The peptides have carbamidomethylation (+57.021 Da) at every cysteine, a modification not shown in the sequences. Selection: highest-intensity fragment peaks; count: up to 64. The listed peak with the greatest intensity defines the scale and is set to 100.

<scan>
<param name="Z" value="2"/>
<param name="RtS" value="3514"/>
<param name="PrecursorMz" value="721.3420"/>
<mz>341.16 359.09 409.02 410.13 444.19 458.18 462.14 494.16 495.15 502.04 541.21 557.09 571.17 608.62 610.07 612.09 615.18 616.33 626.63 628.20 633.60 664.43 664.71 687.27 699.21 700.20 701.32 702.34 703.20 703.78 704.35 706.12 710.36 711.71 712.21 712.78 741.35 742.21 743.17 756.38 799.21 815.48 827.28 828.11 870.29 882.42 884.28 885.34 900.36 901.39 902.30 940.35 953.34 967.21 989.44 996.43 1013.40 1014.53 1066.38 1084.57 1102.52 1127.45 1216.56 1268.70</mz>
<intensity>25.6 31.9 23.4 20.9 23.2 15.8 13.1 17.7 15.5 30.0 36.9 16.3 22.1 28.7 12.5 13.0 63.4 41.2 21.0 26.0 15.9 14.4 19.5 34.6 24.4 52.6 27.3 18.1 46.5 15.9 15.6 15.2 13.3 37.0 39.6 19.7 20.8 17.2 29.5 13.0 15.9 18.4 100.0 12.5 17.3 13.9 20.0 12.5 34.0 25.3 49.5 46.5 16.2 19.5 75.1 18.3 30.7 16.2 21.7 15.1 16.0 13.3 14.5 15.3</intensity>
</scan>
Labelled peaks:
- 502.04: y5
- 615.18: y6 +L
- 743.17: y7 +Q
- 885.34: y9 +AA
- 1013.40: y10 +Q
- 557.09: b5
- 628.20: b6 +A
- 699.21: b7 +A
- 827.28: b8 +Q
- 940.35: b9 +L
- 1066.38: y11-H2O
- 610.07: b6-H2O
- 712.21: prec-H2O(2+)
- 828.11: b8 isotope
- 1014.53: y10 isotope
Proposed peptides: {"LDEAQAAQLPDAAE": "high"}
Modifications: none; Chemical formula: C60H96N16O25; Error: -2.6 ppm; Intensity explained: 30%; Measured neutral mass: 1440.669 Da; Order not shown by the fragments: L1-A4, P10-E14

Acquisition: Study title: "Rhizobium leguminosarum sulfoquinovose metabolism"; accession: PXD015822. Sample from Rhizobium cf. leguminosarum. Recorded for this sample: material: whole cell lysate; treatment: sulfoquinovose. Cleavage enzyme: trypsin. Recorded with CID fragmentation (instrument: LTQ Orbitrap Elite). Fragment tolerance: 0.5 m/z.